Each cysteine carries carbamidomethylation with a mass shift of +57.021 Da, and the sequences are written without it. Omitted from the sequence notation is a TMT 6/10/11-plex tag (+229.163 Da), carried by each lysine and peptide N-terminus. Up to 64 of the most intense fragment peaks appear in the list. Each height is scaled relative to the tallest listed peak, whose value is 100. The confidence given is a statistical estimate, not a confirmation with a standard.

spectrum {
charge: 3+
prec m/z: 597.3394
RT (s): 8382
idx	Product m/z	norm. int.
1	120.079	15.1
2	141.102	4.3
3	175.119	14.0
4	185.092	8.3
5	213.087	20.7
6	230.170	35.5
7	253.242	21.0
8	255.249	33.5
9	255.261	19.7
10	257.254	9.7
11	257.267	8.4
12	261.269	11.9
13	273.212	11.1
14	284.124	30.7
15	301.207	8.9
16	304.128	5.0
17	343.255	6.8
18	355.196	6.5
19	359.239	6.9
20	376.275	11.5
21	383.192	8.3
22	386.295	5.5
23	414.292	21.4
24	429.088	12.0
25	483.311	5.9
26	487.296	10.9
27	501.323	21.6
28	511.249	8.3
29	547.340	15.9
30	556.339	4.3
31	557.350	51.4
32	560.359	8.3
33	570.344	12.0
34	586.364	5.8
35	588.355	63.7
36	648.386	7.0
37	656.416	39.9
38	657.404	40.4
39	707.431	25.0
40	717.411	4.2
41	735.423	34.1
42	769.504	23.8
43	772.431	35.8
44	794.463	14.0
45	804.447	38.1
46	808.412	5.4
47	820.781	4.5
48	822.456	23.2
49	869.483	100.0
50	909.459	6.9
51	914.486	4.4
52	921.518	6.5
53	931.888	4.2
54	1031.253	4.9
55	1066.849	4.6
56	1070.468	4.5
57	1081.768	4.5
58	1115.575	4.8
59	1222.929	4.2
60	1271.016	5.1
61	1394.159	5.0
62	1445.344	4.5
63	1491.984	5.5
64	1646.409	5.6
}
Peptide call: ALSSFSVPDAVQIAR
P(correct): 99%
Molecular formula: C77[13C]4H133N20[15N]O24
Monoisotopic mass: 1788.9937 Da
Precursor error: +1.5 ppm
Matched intensity: 63%
Bonds covered: 13 of 14
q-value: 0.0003
Species: Cyprinodon variegatus
Neutral mass: 1788.996 Da
Peak assignments: 869.483 [y(8)] | 588.355 [b(4)] | 657.404 [y(6)] | 804.447 [b(6)-H2O] | 772.431 [y(7)] | 230.170 [whole tag] | 735.423 [b(5)] | 284.124 [internal PDA] | 707.431 [a(5)] | 822.456 [b(6)] | 501.323 [b(3)] | 414.292 [b(2)] | 213.087 [internal PD] | 120.079 [Imm-F] | 794.463 [a(6)] | 175.119 [y(1)] | 570.344 [b(4)-H2O] | 273.212 [a(1)] | 487.296 [y(4)] | 301.207 [b(1)] | 185.092 [internal PD-CO] | 511.249 [internal PDAVQ] | 383.192 [internal VPDA] | 560.359 [a(4)] | 359.239 [y(3)] | 921.518 [b(7)] | 483.311 [b(3)-H2O] | 586.364 [y(5)] | 386.295 [a(2)] | 717.411 [b(5)-H2O]

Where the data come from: Sampled organism(s): Cyprinodon variegatus. Conditions of this sample: run type: fraction series; material: liver; sex: male; TMT mix: 5 ethinyl estradiol 100 ng/L pools and 5 solvent control (DMSO) pools; time: 7 days exposure. Proteins were cut into peptides with trypsin. Spectra from LTQ Orbitrap Elite.